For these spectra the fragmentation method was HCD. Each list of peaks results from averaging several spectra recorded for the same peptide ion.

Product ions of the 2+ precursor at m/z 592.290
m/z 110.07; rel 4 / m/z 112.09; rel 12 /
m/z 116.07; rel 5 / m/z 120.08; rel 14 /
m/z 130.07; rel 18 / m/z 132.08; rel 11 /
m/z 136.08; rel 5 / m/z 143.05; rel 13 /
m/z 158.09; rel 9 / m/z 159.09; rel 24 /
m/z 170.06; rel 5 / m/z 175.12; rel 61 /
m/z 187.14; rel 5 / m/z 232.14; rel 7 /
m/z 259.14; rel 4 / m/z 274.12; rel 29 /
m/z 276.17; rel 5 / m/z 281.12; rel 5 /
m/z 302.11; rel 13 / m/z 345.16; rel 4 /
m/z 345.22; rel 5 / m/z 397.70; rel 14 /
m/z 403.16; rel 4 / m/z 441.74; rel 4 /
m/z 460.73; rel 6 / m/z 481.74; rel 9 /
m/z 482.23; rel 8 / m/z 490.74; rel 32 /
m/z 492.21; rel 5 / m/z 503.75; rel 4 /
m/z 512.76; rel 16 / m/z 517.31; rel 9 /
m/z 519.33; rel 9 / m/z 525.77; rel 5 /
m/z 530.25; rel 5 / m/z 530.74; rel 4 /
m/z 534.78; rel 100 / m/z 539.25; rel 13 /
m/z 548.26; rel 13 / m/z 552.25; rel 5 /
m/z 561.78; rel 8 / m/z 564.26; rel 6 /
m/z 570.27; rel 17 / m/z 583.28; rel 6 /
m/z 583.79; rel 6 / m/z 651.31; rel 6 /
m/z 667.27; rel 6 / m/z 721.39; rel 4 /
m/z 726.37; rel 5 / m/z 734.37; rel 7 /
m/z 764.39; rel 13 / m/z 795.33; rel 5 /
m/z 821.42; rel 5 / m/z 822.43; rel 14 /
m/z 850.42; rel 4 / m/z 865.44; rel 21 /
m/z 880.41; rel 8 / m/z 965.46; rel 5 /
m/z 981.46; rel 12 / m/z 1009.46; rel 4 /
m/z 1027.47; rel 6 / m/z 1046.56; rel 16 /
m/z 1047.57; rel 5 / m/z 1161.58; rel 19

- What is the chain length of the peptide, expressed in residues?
  9 residues in total.

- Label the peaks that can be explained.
  175.12 -> y1, 276.17 -> y2, 517.31 -> y4, 441.74 -> y7 2+, 534.78 -> y8 2+, 302.11 -> b2, 403.16 -> b3, 667.27 -> b5, 795.33 -> b6, 1009.46 -> b8, 158.09 -> y1-NH3, 259.14 -> y2-NH3, 651.31 -> y5-NH3, 764.39 -> y6-NH3, 865.44 -> y7-NH3, 525.77 -> y8-H2O 2+, 274.12 -> a2, 981.46 -> a8, 583.28 -> precursor-H2O 2+, 552.25 -> int. WTIE[+21.9819], 112.09 -> imm(R-NH3), 159.09 -> imm(W), 583.79 -> precursor-H2O 2+ iso1

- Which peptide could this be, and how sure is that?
  DWTIEQITR, carrying a sodium ion in place of a proton (+21.982 Da) at an undetermined site
Estimated probability: 0.99

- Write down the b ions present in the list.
  b2, b3, b5, b6 and b8.

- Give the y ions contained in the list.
  y1, y2, y4, y7 and y8.